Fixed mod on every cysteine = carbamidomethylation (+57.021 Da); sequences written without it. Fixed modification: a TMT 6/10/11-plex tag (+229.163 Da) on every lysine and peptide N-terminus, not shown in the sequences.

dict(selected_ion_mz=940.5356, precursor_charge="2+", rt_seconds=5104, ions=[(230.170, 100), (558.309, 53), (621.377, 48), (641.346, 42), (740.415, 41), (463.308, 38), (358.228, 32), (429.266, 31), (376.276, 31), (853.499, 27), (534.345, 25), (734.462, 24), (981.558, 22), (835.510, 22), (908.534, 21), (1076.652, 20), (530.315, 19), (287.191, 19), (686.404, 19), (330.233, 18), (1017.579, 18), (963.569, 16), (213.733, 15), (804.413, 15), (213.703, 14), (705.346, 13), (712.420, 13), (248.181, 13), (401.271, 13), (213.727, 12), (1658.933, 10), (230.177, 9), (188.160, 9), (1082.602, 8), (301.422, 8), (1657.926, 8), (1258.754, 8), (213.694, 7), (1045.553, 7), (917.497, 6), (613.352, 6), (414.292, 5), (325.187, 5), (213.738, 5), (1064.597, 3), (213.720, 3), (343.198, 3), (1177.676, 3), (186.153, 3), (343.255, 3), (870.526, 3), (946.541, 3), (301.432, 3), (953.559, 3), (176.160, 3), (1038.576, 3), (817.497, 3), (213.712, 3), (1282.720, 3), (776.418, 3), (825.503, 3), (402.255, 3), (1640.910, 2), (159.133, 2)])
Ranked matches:
  GAAEM[Oxidation]VLQTISASK (0.99)
Chemical formula: C75[13C]8H144N18[15N]2O26S; Mass error: +4.0 ppm; Explained intensity: 77%; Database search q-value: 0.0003; Taxon: Mus musculus; Order not shown by the fragments: none
What each peak is:
- 230.170: whole tag
- 287.191: b1
- 325.187: internal LQT-H2O
- 330.233: a2
- 343.198: internal LQT
- 358.228: b2
- 376.276: y1
- 401.271: a3
- 429.266: b3
- 463.308: y2
- 530.315: y8-NH3++
- 534.345: y3
- 558.309: b4
- 621.377: y4
- 641.346: b5-CH4SO
- 705.346: b5
- 734.462: y5
- 740.415: b6-CH4SO
- 776.418: a6
- 804.413: b6
- 817.497: y6-H2O
- 835.510: y6
- 853.499: b7-CH4SO
- 908.534: precursor-CH4SO++
- 917.497: b7
- 946.541: y7-NH3
- 963.569: y7
- 981.558: b8-CH4SO
- 1045.553: b8
- 1076.652: y8
- 1082.602: b9-CH4SO
- 1258.754: y10-CH4SO
- 1282.720: b11-CH4SO

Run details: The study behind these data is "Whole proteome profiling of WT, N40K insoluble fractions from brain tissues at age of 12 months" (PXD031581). The sample was prepared from Mus musculus. Sample details: run type: fraction series; material: hippocampus; time: 12 months of age; extract: RIPA-insoluble fraction (8 M urea, 2% SDS); tmt mix: wild type and N40K transgenic; fraction: 34. The proteins were cleaved with trypsin. Measured on Q Exactive HF (HCD).